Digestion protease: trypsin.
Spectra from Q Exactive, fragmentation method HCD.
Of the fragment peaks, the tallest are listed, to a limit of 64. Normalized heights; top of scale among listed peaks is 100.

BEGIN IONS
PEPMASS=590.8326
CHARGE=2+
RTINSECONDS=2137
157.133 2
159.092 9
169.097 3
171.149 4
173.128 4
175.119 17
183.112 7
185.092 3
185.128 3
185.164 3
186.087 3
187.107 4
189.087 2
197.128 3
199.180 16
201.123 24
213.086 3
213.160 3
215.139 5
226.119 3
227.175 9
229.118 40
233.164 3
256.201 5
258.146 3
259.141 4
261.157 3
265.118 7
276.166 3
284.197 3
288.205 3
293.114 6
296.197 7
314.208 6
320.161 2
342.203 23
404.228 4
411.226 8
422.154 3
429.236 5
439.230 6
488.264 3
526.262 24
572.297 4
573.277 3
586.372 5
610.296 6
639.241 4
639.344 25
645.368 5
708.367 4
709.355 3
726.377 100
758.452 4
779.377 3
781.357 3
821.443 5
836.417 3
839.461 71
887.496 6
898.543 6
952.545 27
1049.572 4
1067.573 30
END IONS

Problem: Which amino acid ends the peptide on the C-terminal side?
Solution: Arginine, written R.

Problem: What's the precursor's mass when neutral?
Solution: It is 1179.651 Da, since (m/z − 1.00728) × 2 gives that value.

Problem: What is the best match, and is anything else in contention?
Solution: IDILSLSYTR
Certainty: 0.99
Other possibilities: none close

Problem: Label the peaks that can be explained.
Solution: 175.12 = y1, 199.18 = internal IL-CO, 201.12 = a2, 227.18 = internal IL, 229.12 = b2, 259.14 = y2-NH3, 265.12 = internal YT, 276.17 = y2, 314.21 = a3, 342.20 = b3, 411.23 = y7-H2O++, 429.24 = internal DILS, 439.23 = y3, 526.26 = y4, 639.34 = y5, 708.37 = y6-H2O, 709.36 = y6-NH3, 726.38 = y6, 821.44 = y7-H2O, 839.46 = y7, 952.55 = y8, 1067.57 = y9

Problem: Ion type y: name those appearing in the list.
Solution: y1, y2, y3, y4, y5, y6, y7, y8 and y9.

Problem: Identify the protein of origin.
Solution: Pyruvate kinase (LOC104235091, A0A1U7X4P6, Nicotiana sylvestris), residues 221 to 230; the same sequence is also encoded elsewhere (other genes: 1).